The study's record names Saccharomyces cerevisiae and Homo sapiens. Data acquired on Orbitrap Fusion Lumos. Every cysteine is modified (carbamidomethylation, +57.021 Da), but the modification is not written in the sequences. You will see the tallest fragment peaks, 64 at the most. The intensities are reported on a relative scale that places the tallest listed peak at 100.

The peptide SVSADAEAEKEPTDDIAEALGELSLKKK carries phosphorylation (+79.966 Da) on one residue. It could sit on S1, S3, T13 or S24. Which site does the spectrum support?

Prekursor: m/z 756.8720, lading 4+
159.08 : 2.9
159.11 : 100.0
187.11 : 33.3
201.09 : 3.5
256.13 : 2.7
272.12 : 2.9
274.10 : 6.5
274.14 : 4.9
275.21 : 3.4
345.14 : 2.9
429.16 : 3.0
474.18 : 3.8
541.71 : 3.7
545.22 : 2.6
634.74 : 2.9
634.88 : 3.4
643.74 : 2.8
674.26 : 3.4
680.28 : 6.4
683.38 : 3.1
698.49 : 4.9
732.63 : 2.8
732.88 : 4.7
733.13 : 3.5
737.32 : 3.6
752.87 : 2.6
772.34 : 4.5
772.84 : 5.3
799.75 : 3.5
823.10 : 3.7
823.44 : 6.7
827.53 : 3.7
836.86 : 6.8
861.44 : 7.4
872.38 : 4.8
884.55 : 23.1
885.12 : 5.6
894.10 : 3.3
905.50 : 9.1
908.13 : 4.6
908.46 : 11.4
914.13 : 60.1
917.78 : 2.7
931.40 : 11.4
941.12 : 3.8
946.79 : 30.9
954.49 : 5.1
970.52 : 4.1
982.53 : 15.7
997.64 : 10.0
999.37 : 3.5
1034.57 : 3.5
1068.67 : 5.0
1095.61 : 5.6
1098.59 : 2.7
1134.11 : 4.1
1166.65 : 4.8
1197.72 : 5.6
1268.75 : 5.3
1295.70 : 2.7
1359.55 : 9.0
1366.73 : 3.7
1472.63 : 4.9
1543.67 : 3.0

It sits on S24: SVSADAEAEKEPTDDIAEALGELS[Phospho]LKKK. It is S24, and not T13, that fits y8+ at 982.53, y9+ at 1095.61 and y10+ at 1166.65. The assignment to S24 agrees with y17++ at 954.49, y8+ at 982.53 and y9+ at 1095.61, while the assignment to S3 does not. Compatible with b2+ at 187.11, y26+++ at 946.79 and y8+ at 982.53: S24. Not compatible: S1.

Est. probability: 99%
Peak annotations:
159.08	internal SA
159.11	a2+
187.11	b2+
201.09	internal AE
256.13	b3-H2O+
272.12	internal AEA
274.10	internal SAD
274.14	b3+
275.21	y2+
345.14	internal SADA
429.16	internal PTDD
634.88	y12-H3PO4++
683.38	y5+
698.49	y6-H3PO4+
827.53	y7-H3PO4+
884.55	y8-H3PO4+
894.10	y24+++
905.50	y17-H3PO4++
917.78	y25+++
946.79	y26+++
954.49	y17++
982.53	y8+
997.64	y9-H3PO4+
1068.67	y10-H3PO4+
1095.61	y9+
1098.59	y20-H3PO4++
1134.11	y21-H3PO4++
1166.65	y10+
1197.72	y11-H3PO4+
1268.75	y12-H3PO4+
1295.70	y11+
1366.73	y12+